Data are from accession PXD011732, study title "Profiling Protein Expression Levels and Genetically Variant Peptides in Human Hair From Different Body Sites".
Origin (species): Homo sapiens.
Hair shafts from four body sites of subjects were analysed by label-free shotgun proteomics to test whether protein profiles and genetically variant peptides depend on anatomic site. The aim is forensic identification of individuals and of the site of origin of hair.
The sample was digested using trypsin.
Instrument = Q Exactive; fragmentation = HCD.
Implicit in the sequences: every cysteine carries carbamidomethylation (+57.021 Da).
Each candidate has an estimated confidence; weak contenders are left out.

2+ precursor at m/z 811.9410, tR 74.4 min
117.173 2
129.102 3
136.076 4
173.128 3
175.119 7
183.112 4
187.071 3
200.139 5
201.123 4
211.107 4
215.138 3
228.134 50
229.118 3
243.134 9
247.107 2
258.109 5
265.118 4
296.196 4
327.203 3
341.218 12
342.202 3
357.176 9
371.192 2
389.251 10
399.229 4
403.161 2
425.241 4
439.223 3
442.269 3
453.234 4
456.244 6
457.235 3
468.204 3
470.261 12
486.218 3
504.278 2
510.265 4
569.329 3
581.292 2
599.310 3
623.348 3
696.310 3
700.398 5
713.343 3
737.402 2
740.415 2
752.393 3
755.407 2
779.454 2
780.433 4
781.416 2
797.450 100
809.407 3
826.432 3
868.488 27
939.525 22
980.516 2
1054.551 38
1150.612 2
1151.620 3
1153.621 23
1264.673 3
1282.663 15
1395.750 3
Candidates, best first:
1. LNIEVDAAPPVDLTR | 99%
Theoretical neutral mass: 1621.8675 Da
Bond coverage: 11 of 14
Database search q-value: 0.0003
Precursor neutral mass: 1621.867 Da
Residues the ladder does not order: L1-N2, P10-V11, L13-T14
Annotated peaks:
117.173 2 [none]
129.102 3 [none]
136.076 4 [none]
173.128 3 [none]
175.119 7 [y1]
183.112 4 [none]
187.071 3 [int. DA]
200.139 5 [a2]
201.123 4 [int. EV-CO]
211.107 4 [b2-NH3]
215.138 3 [int. LT]
228.134 50 [b2]
229.118 3 [int. EV]
243.134 9 [int. IE]
247.107 2 [none]
258.109 5 [int. DAA]
265.118 4 [none]
296.196 4 [none]
327.203 3 [none]
341.218 12 [b3]
342.202 3 [int. IEV]
357.176 9 [int. NIE]
371.192 2 [none]
389.251 10 [y3]
399.229 4 [y7^2+]
403.161 2 [none]
425.241 4 [int. PVDL]
439.223 3 [none]
442.269 3 [a4]
453.234 4 [b4-NH3]
456.244 6 [int. NIEV]
457.235 3 [none]
468.204 3 [none]
470.261 12 [b4]
486.218 3 [none]
504.278 2 [y4]
510.265 4 [none]
569.329 3 [b5]
581.292 2 [none]
599.310 3 [none]
623.348 3 [none]
696.310 3 [none]
700.398 5 [y6]
713.343 3 [none]
737.402 2 [none]
740.415 2 [none]
752.393 3 [none]
755.407 2 [none]
779.454 2 [none]
780.433 4 [none]
781.416 2 [none]
797.450 100 [y7]
809.407 3 [b8-NH3]
826.432 3 [b8]
868.488 27 [y8]
939.525 22 [y9]
980.516 2 [none]
1054.551 38 [y10]
1150.612 2 [none]
1151.620 3 [none]
1153.621 23 [y11]
1264.673 3 [none]
1282.663 15 [y12]
1395.750 3 [y13]